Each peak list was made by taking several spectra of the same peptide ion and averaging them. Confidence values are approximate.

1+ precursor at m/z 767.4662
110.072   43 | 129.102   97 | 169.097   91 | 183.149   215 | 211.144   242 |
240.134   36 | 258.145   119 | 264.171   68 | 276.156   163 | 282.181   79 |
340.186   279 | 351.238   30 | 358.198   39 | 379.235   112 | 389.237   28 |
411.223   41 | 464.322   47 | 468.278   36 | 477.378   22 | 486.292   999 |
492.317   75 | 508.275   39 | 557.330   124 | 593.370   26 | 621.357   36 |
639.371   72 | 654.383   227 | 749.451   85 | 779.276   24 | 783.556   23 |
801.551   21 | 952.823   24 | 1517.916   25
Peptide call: LPAPIEK 0.99
Modifications: none
Chemical formula: C36H62N8O10
Theoretical neutral mass: 766.4589 Da
Explained intensity: 89%
Labelled peaks:
mz,ion
276.156,y2 +EK
389.237,y3 +I
486.292,y4 +P
557.330,y5 +A
654.383,y6 +P
211.144,b2 +LP
282.181,b3 +A
379.235,b4 +P
492.317,b5 +I
621.357,b6 +E
129.102,y1-18
258.145,y2-18
468.278,y4-18
183.149,a2
351.238,a4
464.322,a5
593.370,a6
749.451,prec-18
169.097,int. PA
340.186,int. PIE
411.223,int. APIE
508.275,int. PAPIE

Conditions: The experiment used HCD for fragmentation.